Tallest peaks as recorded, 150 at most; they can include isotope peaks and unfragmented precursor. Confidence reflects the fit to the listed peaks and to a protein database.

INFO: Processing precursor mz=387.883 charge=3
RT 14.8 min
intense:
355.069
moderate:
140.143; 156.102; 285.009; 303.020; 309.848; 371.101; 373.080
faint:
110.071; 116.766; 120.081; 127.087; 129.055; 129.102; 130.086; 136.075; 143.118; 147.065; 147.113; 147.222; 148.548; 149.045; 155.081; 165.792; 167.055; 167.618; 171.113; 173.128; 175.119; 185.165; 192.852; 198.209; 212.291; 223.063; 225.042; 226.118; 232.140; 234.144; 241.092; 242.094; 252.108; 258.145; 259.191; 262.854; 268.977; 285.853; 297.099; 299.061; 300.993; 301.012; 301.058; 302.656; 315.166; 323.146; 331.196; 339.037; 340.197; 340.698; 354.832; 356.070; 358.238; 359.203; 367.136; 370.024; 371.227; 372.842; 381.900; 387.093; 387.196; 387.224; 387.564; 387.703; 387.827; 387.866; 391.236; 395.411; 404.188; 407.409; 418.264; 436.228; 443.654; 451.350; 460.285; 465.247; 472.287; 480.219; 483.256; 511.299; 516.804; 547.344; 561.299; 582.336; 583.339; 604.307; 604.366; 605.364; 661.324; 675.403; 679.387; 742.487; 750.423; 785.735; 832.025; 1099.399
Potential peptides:
  GK[Lactyl]GPAPAGGHLK (35%)
Observed mass: 1160.627 Da
Peak identities: 147.113 = y1, 511.299 = y5, 582.336 = y6, 679.387 = y7, 340.197 = y7^2, 750.423 = y8, 258.145 = b2, 315.166 = b3, 483.256 = b5, 129.102 = y1-H2O, 130.086 = y1-NH3, 465.247 = b5-H2O, 110.071 = imm(H), 340.698 = y7^2 13C, 583.339 = y6 13C

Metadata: The sample was sourced from Frankliniella sp. BIOUG14947-G11. Recorded for this sample: material: whole insect; extract: anti-lactyllysine immunoaffinity enrichment. Digestion was done with trypsin. Acquisition: HCD on Q Exactive HF.